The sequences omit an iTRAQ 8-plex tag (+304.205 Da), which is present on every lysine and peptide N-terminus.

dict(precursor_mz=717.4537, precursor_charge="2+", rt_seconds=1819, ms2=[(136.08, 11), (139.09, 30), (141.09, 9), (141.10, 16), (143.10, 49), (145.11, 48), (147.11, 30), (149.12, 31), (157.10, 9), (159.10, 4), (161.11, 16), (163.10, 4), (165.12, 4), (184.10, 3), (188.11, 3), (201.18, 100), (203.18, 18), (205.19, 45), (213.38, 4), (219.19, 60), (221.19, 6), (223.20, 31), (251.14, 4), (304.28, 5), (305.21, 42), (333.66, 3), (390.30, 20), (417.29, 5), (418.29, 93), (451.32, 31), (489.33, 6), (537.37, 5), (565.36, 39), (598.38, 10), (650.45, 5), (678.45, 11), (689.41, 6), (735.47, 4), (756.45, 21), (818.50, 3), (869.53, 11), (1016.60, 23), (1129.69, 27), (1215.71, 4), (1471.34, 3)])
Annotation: 305.21 whole tag | 390.30 a1 | 418.29 b1 | 451.32 y1 | 537.37 a2 | 565.36 b2 | 598.38 y2 | 650.45 a3 | 678.45 b3 | 735.47 b4 | 756.45 y4 | 818.50 b5-H2O | 869.53 y5 | 1016.60 y6
Rank 1: IFIGTFK
Posterior probability: 99%
Molecular formula: C56[13C]14H112N14[15N]2O15
Precursor mass error: +1.7 ppm
Matched intensity: 35%

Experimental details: Organism(s): Acanthochromis polyacanthus. Whole brain proteins from AllPrep flow-through, acetone precipitated, urea lysis, trypsin digestion, Sep-Pak desalting, iTRAQ 8-plex labelling of pooled samples, SCX fractionation into 15 fractions, nanoLC-MS/MS on Q Exactive HF, positive mode, top-10 HCD, three technical replicates. The peptides come from proteins digested with trypsin. Instrument = Q Exactive HF.